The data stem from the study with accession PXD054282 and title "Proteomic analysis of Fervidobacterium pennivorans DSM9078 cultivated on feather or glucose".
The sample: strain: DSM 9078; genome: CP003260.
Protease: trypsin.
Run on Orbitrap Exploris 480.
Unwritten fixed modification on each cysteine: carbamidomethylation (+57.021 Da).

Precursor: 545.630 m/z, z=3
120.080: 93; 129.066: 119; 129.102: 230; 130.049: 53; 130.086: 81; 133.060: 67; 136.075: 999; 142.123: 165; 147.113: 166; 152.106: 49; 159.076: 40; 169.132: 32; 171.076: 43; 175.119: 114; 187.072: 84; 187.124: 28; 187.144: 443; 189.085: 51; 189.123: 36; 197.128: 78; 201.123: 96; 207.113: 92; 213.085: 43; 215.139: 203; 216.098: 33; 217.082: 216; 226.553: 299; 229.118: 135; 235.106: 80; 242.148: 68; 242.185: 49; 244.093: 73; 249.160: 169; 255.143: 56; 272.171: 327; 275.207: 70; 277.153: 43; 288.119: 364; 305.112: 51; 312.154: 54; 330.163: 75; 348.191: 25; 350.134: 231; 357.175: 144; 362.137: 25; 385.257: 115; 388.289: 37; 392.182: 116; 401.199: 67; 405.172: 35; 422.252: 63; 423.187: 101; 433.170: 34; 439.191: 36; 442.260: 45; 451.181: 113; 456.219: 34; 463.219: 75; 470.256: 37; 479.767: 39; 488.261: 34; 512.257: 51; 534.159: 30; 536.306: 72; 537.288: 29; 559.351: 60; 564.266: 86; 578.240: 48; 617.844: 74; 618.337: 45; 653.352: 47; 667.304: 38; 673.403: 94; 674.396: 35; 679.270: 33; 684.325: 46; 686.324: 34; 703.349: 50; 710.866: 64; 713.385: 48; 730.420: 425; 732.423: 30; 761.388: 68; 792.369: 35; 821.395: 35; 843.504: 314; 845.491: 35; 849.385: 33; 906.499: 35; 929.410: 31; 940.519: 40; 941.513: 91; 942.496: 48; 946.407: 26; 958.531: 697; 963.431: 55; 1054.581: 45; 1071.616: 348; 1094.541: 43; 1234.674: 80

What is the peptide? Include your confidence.
ITDAYIDLGNGNLKK (0.99)

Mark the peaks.
129.10	y1-H2O
130.09	y1-NH3
136.08	immonium Y
147.11	y1
159.08	int(DA-CO)
187.07	int(DA)
187.14	a2
189.09	int(TD-CO)
197.13	b2-H2O
201.12	int(ID-CO)
207.11	int(AY-CO)
215.14	b2
217.08	int(TD)
229.12	int(ID)
235.11	int(AY)
242.19	int(LK)
249.16	int(YI-CO)
275.21	y2
277.15	int(YI)
288.12	int(TDA)
312.15	b3-H2O
330.16	b3
348.19	int(AYI)
350.13	int(DAY)
388.29	y3
392.18	int(YID)
401.20	b4
422.25	y8²⁺
451.18	int(TDAY)
463.22	int(DAYI)
479.77	y9²⁺
536.31	y10²⁺
559.35	y5
564.27	b5
617.84	y11²⁺
653.35	y12²⁺
673.40	y6
710.87	y13²⁺
713.39	y7-NH3
730.42	y7
761.39	y14²⁺
792.37	b7
843.50	y8
940.52	y9-H2O
941.51	y9-NH3
958.53	y9
1054.58	y10-NH3
1071.62	y10
1234.67	y11

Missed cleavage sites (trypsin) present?
1, namely after K14.

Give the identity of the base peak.
What appears at m/z 136.075 is immonium Y, namely the immonium ion of tyrosine.

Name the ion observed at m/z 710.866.
m/z 710.866: y13²⁺, the last 13 residues (DAYIDLGNGNLKK), charge 2+.

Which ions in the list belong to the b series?
b2, b3, b4, b5 and b7.